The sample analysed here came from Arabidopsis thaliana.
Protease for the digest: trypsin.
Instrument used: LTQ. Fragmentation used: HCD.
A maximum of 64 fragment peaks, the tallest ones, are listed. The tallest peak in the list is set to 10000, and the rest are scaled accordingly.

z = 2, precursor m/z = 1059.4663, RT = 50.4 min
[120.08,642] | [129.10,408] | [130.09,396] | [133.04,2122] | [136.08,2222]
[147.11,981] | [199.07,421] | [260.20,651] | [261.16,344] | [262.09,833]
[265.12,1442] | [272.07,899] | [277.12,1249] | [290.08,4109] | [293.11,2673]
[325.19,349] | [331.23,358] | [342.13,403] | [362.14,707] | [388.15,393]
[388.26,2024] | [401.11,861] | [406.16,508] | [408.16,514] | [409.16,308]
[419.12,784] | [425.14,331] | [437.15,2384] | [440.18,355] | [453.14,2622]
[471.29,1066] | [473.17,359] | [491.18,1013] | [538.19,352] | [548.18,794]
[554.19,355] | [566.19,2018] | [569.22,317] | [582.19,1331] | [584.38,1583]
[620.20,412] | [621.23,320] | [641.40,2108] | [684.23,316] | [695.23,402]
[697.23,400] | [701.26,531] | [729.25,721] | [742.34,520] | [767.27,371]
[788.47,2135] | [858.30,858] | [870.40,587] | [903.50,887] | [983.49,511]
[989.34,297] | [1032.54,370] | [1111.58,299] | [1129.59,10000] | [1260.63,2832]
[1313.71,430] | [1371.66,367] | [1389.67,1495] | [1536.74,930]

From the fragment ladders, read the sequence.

Neutral mass 2116.918 Da (precursor m/z 1059.4663, 2+).

y series (read from the C-terminus; start 19.018, water plus a proton):
y1 147.11: +128.09 = K
y2 260.20: +113.09 = L/I
y3 331.23: +71.03 = A
y4 388.26: +57.03 = G
y6 584.38: +196.12 = tentatively P + V, order unknown
y7 641.40: +57.02 = G
y8 788.47: +147.07 = F
y9 903.50: +115.03 = D
y10 1032.54: +129.04 = E
y11 1129.59: +97.05 = P
y12 1260.63: +131.04 = M
y13 1389.67: +129.04 = E
y14 1536.74: +147.07 = F
How far from the last y ion to MH+? 581.19 = a gap, left open

Take a proton (1.007) as the start and read the b series from the N-terminus:
b2 293.11: +292.10 = tentatively E + Y, order unknown
b3 453.14: +160.03 = C(+57.02)
b4 582.19: +129.05 = E
b5 729.25: +147.06 = F
b6 858.30: +129.05 = E
b7 989.34: +131.04 = M

These steps get as far as [292.10 Da]C(+57.02)EFEMPEDFG[196.12 Da]GALK, leaving the gaps open. Any L could be I.

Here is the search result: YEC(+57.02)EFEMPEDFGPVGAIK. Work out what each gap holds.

YE weighs 292.106, for the gap of 292.10.
PV weighs 196.121, for the gap of 196.12.
Whole peptide: calculated 2116.912 Da, measured 2116.918.

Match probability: 99%
Peaks accounted for: F immonium at 120.08, y(1)-H2O+ at 129.10, y(1)-NH3+ at 130.09, C(cam) immonium at 133.04, Y immonium at 136.08, y(1)+ at 147.11, y(2)+ at 260.20, EC(+57.02)-CO internal at 262.09, a(2)+ at 265.12, EC(+57.02)-H2O internal at 272.07, EF internal at 277.12, EC(+57.02) internal at 290.08, b(2)+ at 293.11, PVGA internal at 325.19, y(3)+ at 331.23, PED internal at 342.13, y(4)+ at 388.26, EC(+57.02)E-H2O internal at 401.11, EFE internal at 406.16, FEM internal at 408.16, EC(+57.02)E internal at 419.12, a(3)+ at 425.14, C(+57.02)EF internal at 437.15, b(3)+ at 453.14, MPED internal at 473.17, a(4)+ at 554.19, EC(+57.02)EF internal at 566.19, b(4)+ at 582.19, y(6)+ at 584.38, y(7)+ at 641.40, a(5)+ at 701.26, b(5)+ at 729.25, y(8)+ at 788.47, b(6)+ at 858.30, y(9)+ at 903.50, b(7)+ at 989.34, y(10)+ at 1032.54, y(11)-H2O+ at 1111.58, y(11)+ at 1129.59, y(12)+ at 1260.63, y(13)-H2O+ at 1371.66, y(13)+ at 1389.67, y(14)+ at 1536.74